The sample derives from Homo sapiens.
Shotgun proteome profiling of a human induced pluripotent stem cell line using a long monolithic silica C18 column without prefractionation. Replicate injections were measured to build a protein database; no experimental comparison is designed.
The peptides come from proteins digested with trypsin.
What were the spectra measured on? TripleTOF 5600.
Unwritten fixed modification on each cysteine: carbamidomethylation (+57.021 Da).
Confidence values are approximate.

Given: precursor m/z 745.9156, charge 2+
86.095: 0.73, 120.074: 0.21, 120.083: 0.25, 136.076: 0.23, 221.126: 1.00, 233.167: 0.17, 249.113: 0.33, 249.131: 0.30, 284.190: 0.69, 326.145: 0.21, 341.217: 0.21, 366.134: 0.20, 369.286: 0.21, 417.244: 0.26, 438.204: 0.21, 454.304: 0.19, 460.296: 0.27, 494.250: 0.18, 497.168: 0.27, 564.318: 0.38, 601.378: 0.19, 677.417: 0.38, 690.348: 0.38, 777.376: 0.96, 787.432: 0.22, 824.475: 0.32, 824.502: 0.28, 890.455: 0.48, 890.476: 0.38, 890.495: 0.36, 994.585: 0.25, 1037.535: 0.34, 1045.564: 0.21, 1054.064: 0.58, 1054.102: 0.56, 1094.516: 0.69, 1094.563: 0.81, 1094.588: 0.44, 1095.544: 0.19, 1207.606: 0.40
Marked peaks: y4+ at 417.244; y7+ +TGD at 690.348; y8+ +S at 777.376; y9+ +L at 890.455; y10+ +F at 1037.535; y11+ +G at 1094.563; b5+ at 454.304; b6+ +F at 601.378; immonium L/I at 86.095; immonium F at 120.083
Candidate peptides:
* LGILGFLSTGDQAAK | 0.90
Mods: none
Chemical formula: C67H111N17O21
Monoisotopic mass: 1489.8140 Da
Precursor error: +1.7 ppm
Share of listed intensity explained: 31%
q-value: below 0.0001
Observed mass: 1489.817 Da